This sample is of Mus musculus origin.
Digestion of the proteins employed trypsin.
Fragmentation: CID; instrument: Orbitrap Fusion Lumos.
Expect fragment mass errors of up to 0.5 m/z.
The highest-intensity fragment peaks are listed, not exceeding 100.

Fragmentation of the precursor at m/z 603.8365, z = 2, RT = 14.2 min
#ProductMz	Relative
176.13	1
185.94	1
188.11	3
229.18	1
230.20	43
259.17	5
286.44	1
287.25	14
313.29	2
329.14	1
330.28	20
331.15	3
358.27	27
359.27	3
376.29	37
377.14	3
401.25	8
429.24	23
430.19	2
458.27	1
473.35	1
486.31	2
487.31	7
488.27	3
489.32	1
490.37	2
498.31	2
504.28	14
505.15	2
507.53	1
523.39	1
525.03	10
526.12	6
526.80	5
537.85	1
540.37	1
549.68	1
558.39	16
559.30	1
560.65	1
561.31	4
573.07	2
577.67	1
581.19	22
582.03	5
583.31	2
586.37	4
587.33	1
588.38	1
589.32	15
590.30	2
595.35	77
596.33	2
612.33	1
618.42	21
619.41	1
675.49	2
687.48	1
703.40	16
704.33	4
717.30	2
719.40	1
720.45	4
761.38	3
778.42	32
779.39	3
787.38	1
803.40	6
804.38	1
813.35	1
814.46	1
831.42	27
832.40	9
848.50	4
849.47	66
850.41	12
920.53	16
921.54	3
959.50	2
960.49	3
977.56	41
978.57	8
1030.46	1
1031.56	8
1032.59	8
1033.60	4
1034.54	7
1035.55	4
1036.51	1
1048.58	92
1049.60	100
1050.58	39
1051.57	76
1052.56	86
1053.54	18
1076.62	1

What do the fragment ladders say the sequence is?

The neutral mass calculated from the precursor m/z 603.8365 and charge 2+ is 1205.658 Da.

Start at 19.018 (water plus a proton) and follow the y series from the C-terminus:
y1 376.29: +357.27 = K(+229.16)
y2 504.28: +127.99 = Q
y3 618.42: +114.14 = N
y4 778.42: +160.00 = C(+57.02)
y5 849.47: +71.05 = A
y6 920.53: +71.06 = A
Step from the final y ion to the whole peptide (MH+): 286.14 = G with the terminal +229.16

b ions read from the N-terminal end; the starting point is a proton (1.007):
b1 287.25: +286.24 = G with the terminal +229.16
b2 358.27: +71.02 = A
b3 429.24: +70.97 = A
b4 589.32: +160.08 = C(+57.02)
b5 703.40: +114.08 = N
b6 831.42: +128.02 = Q
Taking water and the last b ion from MH+ leaves 357.24 = K(+229.16)

We match the spectrum to [TMT6plex]-GAAC[Carbamidomethyl]NQK[TMT6plex], calculated mass 1205.659 Da.

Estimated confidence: 99%
Fragment assignments:
y5: 849.47
y1: 376.29
y4: 778.42
b2: 358.27
b6: 831.42
b3: 429.24
y3: 618.42
a2: 330.28
b5: 703.40
y6: 920.53
b4: 589.32
y2: 504.28
b1: 287.25
y5 isotope: 850.41
a3: 401.25
y2-NH3: 487.31
a6: 803.40
a1: 259.17
a4: 561.31
b5 isotope: 704.33
y4 isotope: 779.39
y1 isotope: 377.14
y6 isotope: 921.54
y4-NH3: 761.38
y2 isotope: 505.15
b3 isotope: 430.19
b4 isotope: 590.30
y3 isotope: 619.41